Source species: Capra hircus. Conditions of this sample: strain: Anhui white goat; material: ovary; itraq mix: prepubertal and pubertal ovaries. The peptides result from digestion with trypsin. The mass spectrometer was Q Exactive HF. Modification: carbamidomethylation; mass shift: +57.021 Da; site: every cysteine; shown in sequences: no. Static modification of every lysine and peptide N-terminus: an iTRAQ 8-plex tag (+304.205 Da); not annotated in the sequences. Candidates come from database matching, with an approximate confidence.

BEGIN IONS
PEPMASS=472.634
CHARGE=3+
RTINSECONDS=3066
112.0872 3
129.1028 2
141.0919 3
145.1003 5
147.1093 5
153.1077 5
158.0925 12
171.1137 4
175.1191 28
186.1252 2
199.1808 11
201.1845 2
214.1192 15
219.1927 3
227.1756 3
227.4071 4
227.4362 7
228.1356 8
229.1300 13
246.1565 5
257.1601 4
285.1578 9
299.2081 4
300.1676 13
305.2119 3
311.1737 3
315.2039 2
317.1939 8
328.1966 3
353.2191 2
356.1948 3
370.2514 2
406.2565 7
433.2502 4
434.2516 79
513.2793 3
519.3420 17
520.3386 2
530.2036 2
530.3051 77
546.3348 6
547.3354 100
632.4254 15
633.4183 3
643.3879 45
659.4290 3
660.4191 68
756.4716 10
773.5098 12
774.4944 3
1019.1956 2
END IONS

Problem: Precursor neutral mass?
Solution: Applying (m/z − 1.00728) × 3 yields 1414.880 Da.

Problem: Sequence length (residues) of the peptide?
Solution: 11 residues in total.

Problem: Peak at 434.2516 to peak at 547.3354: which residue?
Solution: Delta = 113.0838; match: leucine or isoleucine (L/I) (residue mass 113.0841).

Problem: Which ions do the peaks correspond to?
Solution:
- y(1) +R, 175.1191
- y(2) +A, 246.1565
- y(3) +A, 317.1939
- y(6) +GGV, 530.3051
- y(7) +I, 643.3879
- y(8) +I, 756.4716
- b(1) +E, 434.2516
- b(2) +L, 547.3354
- b(3) +L, 660.4191
- b(4) +I, 773.5098
- y(1)-17, 158.0925
- y(2)-17, 229.1300
- y(3)-17, 300.1676
- y(6)-17, 513.2793
- a(1), 406.2565
- a(2), 519.3420
- a(3), 632.4254
- internal-IG, 171.1137
- internal-LL-28, 199.1808
- internal-GGV, 214.1192
- internal-LL, 227.1756
- internal-IGG, 228.1356
- internal-GGVA, 285.1578
- immonium R-17, 112.0872
- tag ion, 305.2119

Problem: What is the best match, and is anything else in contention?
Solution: ELLIIGGVAAR
Match confidence: 99%